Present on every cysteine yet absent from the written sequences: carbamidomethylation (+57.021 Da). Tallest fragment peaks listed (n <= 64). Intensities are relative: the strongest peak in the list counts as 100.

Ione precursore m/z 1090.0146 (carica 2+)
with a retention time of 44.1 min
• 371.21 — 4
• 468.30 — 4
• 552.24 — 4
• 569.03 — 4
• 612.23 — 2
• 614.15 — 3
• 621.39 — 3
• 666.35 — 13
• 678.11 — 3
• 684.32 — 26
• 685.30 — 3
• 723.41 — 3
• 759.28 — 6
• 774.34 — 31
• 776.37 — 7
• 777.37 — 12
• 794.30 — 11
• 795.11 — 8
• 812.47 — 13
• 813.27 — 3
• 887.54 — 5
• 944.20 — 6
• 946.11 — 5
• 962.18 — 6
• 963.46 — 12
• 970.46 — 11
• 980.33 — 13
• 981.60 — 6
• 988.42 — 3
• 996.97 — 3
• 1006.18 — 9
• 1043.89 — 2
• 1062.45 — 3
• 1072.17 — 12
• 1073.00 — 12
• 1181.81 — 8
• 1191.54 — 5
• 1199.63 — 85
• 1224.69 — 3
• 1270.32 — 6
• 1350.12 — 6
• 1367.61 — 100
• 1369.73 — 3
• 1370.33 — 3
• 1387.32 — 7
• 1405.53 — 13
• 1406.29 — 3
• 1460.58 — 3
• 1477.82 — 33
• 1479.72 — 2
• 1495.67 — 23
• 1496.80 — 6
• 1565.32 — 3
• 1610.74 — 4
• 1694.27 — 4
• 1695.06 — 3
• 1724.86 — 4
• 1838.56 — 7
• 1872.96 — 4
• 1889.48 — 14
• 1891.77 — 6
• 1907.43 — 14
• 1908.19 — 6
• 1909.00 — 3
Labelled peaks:
- y3, 371.21
- y5, 614.15
- y6, 774.34
- y7, 887.54
- y8, 988.42
- y10, 1199.63
- y12, 1367.61
- y13, 1495.67
- y14, 1610.74
- y15, 1724.86
- y19++, 1006.18
- b7, 569.03
- b8, 684.32
- b9, 812.47
- b11, 980.33
- b13, 1191.54
- b15, 1405.53
- y4-NH3, 468.30
- b7-NH3, 552.24
- b8-H2O, 666.35
- b9-H2O, 794.30
- b11-NH3, 963.46
- y8-H2O or y18++, 970.46
- b8 isotope, 685.30
- b9 isotope, 813.27
- y13 isotope, 1496.80
Possible peptides:
  PAATGGNDQPAPNTICENVPR (99%)
PTMs: only the fixed ones; Molecular formula: C89H143N29O33S; Calculated monoisotopic mass: 2178.0124 Da; Mass error: +1.0 ppm; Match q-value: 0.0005; From protein: Spider silk-constituting element SpiCE-NMa2A1 (SpiCE-NMa2A1, A0A8X6UPN3); Position in protein: 27-47; Species: Nephila pilipes

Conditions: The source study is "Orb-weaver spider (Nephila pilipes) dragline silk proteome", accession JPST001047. The sample was sourced from Nephila pilipes. Proteomic characterisation of dragline silk from the orb-weaver spider Nephila pilipes. Three silk samples were each analysed in three repeated injections; there are no experimental groups. Recorded for this sample: material: dragline silk. Protease for the digest: trypsin. Instrument | LTQ Orbitrap. Fragment m/z values are accurate only to about 0.5.